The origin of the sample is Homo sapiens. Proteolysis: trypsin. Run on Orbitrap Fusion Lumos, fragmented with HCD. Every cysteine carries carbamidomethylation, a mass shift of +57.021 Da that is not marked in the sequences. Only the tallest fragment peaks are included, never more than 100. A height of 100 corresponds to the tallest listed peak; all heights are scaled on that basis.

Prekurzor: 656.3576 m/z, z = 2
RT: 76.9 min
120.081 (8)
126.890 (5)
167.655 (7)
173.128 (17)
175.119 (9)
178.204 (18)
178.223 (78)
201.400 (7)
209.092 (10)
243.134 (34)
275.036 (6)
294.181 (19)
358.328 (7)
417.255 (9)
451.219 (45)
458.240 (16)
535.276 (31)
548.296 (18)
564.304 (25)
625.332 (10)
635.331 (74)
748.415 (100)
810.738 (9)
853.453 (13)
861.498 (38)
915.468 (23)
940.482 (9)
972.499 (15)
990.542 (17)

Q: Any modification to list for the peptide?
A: Yes, record cyclisation to pyroglutamate on the N-terminus and a diglycine remnant of ubiquitin on K9.

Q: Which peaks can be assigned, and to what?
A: 175.119 -> y1 | 417.255 -> y2 | 548.296 -> y3 | 635.331 -> y4 | 748.415 -> y5 | 861.498 -> y6 | 990.542 -> y7 | 209.092 -> b2 | 451.219 -> b4 | 564.304 -> b5 | 294.181 -> a3 | 243.134 -> IE internal

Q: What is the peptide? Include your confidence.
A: [Gln->pyro-Glu]-QPIELLSMK[GG]R [confident]

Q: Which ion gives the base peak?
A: Ion: y5. m/z: 748.415. Corresponds to the last 5 residues (LSMKR), charge 1+.